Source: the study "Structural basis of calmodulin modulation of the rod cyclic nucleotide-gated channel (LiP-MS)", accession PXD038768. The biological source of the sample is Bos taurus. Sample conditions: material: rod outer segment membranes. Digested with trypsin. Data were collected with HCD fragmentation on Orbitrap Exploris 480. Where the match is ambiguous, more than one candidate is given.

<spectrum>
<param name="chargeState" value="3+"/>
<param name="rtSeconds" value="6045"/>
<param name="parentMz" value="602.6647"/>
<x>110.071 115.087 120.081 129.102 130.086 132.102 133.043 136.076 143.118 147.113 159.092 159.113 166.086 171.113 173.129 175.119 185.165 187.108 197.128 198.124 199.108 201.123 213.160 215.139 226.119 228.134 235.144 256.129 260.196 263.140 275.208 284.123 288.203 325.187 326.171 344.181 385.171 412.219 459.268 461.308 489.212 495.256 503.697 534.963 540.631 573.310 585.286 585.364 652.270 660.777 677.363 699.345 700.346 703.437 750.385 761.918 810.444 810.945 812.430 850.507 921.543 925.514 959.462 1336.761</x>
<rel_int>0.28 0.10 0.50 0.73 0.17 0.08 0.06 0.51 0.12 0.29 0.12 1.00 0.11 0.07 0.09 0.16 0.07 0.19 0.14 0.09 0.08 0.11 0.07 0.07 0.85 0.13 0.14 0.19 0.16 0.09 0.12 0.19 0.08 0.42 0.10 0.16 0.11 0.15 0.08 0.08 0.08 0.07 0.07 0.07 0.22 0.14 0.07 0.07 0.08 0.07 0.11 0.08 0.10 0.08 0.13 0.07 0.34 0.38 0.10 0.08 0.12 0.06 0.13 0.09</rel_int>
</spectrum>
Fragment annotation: F immonium (120.081), y1-18 (129.102), y1-17 (130.086), y1 (147.113), W immonium (159.092), a2 (159.113), b2 (187.108), y2 (275.208), int PE(cam)T (385.171), y4 (461.308), y13(3+) (540.631), int PE(cam)TWK (699.345), y6 (703.437), y12(2+) (761.918), y13(2+) (810.444), y13(2+) 13C (810.945), y7 (850.507), y8 (921.543), y11 (1336.761)
Proposed peptides:
1. SVPE(cam)TWKAFLESVKK (likely, 70%)
2. SVPETWK(cam)AFLESVKK (unlikely, 20%)
Too few site-determining ions to place the modification firmly.
Protein match: Peripherin-2 (PRPH2, P17810) | Location: 311-325 | Neutral mass: 1804.972 Da